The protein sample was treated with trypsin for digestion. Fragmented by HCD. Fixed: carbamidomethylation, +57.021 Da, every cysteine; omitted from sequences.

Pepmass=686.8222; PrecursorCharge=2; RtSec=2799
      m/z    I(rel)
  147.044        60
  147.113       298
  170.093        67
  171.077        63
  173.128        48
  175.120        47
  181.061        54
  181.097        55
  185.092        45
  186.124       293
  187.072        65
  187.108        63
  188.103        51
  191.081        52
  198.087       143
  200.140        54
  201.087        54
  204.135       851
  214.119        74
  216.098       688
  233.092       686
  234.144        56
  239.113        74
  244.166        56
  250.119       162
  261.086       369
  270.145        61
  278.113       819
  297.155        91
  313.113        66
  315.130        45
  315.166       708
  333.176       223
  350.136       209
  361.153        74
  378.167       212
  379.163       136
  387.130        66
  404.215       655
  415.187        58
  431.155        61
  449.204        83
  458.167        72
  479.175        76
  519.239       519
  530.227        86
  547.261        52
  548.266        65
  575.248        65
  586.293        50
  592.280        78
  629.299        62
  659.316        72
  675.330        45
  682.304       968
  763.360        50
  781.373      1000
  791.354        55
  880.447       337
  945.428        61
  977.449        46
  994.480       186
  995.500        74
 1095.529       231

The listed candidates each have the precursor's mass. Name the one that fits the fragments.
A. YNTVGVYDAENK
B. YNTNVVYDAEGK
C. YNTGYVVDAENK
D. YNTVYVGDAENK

B, that is, YNTNVVYDAEGK. Matched ions (b and y): 6 for A, 14 for B, 7 for C and 6 for D.

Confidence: secure
Identified fragments: [(147.113, "y1"), (186.124, "y2-18"), (187.072, "int. DA"), (187.108, "y2-17"), (188.103, "int. NT-28"), (198.087, "int. NT-18"), (201.087, "int. AE"), (204.135, "y2"), (214.119, "int. NV"), (216.098, "int. NT"), (250.119, "a2"), (261.086, "b2-17"), (278.113, "b2"), (315.166, "y3-18"), (333.176, "y3"), (350.136, "int. YDA"), (361.153, "b3-18"), (378.167, "int. VYD"), (379.163, "b3"), (404.215, "y4"), (449.204, "int. VYDA"), (479.175, "int. YDAE"), (519.239, "y5"), (548.266, "y10^2"), (575.248, "b5-17"), (592.280, "b5"), (682.304, "y6"), (763.360, "y7-18"), (781.373, "y7"), (880.447, "y8"), (977.449, "y9-17"), (994.480, "y9"), (1095.529, "y10")]